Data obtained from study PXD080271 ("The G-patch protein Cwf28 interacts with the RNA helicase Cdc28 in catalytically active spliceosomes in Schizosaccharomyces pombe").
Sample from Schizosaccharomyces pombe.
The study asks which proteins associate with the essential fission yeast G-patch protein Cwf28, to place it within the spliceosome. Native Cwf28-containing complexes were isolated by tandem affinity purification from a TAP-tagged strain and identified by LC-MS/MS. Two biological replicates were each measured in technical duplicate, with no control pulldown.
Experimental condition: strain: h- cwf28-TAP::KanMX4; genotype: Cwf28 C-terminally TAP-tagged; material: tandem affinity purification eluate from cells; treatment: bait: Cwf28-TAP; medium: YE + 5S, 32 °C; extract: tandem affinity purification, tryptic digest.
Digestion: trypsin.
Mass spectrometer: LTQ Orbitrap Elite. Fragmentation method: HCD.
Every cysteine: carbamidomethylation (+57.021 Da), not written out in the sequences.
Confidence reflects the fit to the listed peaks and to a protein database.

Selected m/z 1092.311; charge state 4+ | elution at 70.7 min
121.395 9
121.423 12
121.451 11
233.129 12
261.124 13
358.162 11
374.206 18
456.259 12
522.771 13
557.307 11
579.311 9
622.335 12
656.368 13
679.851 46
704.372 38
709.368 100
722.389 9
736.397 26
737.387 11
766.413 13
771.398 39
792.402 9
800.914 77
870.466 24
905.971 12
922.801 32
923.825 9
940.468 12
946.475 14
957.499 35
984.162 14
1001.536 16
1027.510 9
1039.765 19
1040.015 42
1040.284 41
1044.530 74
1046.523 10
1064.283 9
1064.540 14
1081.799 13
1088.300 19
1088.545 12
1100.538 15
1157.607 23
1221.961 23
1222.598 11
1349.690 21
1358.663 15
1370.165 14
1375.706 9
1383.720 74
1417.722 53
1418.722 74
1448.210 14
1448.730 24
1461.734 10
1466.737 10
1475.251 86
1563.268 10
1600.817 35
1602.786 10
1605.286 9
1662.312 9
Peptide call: LPHDLQPSILEDLEPLGWIHTQSSELPYLSSVDVTTHAK, 90%
Mods: none
Elemental formula: C197H305N49O63
Monoisotopic mass: 4365.2169 Da
Matched intensity: 71%
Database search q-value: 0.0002
Species: Schizosaccharomyces pombe
Neutral mass: 4365.215 Da
Stretches of unproven order: L1-Q6, P7-I9, L10-E11, P15-L16, G17-I19, H20-E25, P27-Y28, T36-K39
Peak assignments: 709.368 (y_13++), 1475.251 (b_26++), 800.914 (b_14++), 1044.530 (y_10), 1383.720 (y_25++), 1418.722 (b_25++), 1417.722 (y_13), 679.851 (b_12++), 771.398 (y_7), 704.372 (b_6), 1600.817 (b_14), 957.499 (y_9), 922.801 (y_25+++), 736.397 (b_13++), 870.466 (y_8), 1157.607 (y_11), 374.206 (int(LPY)), 1001.536 (b_9), 1100.538 (y_20++), 1448.210 (y_26++), 522.771 (y_10++), 656.368 (y_6), 261.124 (int(PY)), 940.468 (y_9-NH3), 905.971 (b_16++), 233.129 (int(PY-CO)), 622.335 (b_11++), 456.259 (y_4), 557.307 (y_5), 358.162 (int(LED)), 1466.737 (b_26-NH3++), 792.402 (b_14-NH3++), 1605.286 (b_28++), 1027.510 (y_10-NH3), 579.311 (y_11++)